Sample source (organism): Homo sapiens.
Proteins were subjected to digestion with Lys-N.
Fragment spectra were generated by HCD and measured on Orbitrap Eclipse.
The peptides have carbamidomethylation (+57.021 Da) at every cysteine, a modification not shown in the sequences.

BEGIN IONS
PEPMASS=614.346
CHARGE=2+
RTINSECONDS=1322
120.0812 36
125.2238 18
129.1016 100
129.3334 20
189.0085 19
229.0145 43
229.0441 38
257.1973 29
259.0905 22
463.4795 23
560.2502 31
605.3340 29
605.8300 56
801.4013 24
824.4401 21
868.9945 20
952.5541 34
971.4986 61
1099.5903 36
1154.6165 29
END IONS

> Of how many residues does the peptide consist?
Number of residues: 10.

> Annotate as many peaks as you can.
- y4, 560.25
- y6, 801.40
- y8, 971.50
- y9, 1099.59
- b2, 257.20
- y2-NH3, 259.09
- precursor-H2O++, 605.33
- precursor-NH3++, 605.83
- F immonium, 120.08

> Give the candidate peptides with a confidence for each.
#1 KKAVIQHFQE - 99%

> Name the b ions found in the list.
b2.

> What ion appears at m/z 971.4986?
That peak, m/z 971.4986, is y8: the last 8 residues (AVIQHFQE), charge 1+.